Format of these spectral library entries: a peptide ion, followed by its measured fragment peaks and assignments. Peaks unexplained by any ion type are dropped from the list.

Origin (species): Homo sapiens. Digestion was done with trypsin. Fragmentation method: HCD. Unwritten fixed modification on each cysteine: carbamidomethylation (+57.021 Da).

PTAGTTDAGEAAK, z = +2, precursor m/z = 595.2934
991.477  100% = y11
920.440  58% = y10
1092.527  52% = y12
171.114  48% = a2
199.109  43% = b2
546.293  26% = y6
762.370  26% = y8
181.099  24% = b2-18
252.136  21% = b3-18
863.417  17% = y9
661.322  16% = y7
586.289  16% = prec-18^2
289.189  12% = y3
475.256  11% = y5
973.461  9% = y11-18
1074.514  9% = y12-18
147.114  8% = y1
270.147  8% = b3
218.151  8% = y2
644.298  7% = b7
129.103  6% = y1-18
327.169  6% = b4
145.098  5% = int. TA-28
410.210  5% = b5-18
173.093  5% = int. TA
537.758  4% = y12-18^2
487.238  4% = y11-18^2
130.087  4% = y1-17
901.405  4% = b10
Conf.: 99%

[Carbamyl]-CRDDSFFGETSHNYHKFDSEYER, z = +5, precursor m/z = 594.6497
120.081  100% = imm F
677.230  61% = b5
945.395  44% = y7
824.299  40% = b6
666.957  30% = y16^3
590.197  25% = b4
683.299  24% = y5
798.329  23% = y6
856.377  17% = y13^2
999.933  17% = y16^2
659.220  17% = b5-18
1073.493  16% = y8
796.303  16% = a6
175.119  15% = y1
715.981  15% = y17^3
744.330  13% = y11^2
467.225  12% = y3
187.071  12% = int. GE
205.097  11% = int. FG
906.906  10% = y14^2
812.860  9% = y12^2
159.076  9% = int. GE-28
660.208  8% = b5-17
537.247  8% = y8^2
571.254  8% = y13^3
1210.553  8% = y9
Conf.: 99%

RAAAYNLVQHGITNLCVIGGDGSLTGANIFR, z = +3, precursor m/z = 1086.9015
1264.625  100% = y13
998.532  62% = b18^2+i
1377.708  58% = y14
941.488  51% = b17^2
892.454  49% = b16^2+i
811.939  48% = b15^2
591.311  45% = b11^2
998.030  44% = b18^2
891.955  38% = b16^2
987.540  38% = b9
1035.552  35% = y10
755.397  35% = b14^2
1081.230  32% = prec-17^3
1207.609  29% = y12
647.856  28% = b12^2
859.480  24% = b8
1636.810  22% = y16
778.412  20% = y7
110.071  20% = imm H
1476.777  20% = y15
1124.604  17% = b10
175.118  16% = y1
1112.575  14% = b21^2
698.380  14% = b13^2
677.369  13% = y6
1026.526  13% = b19^2
746.390  13% = b14-18^2
760.405  12% = b7
Conf.: 99%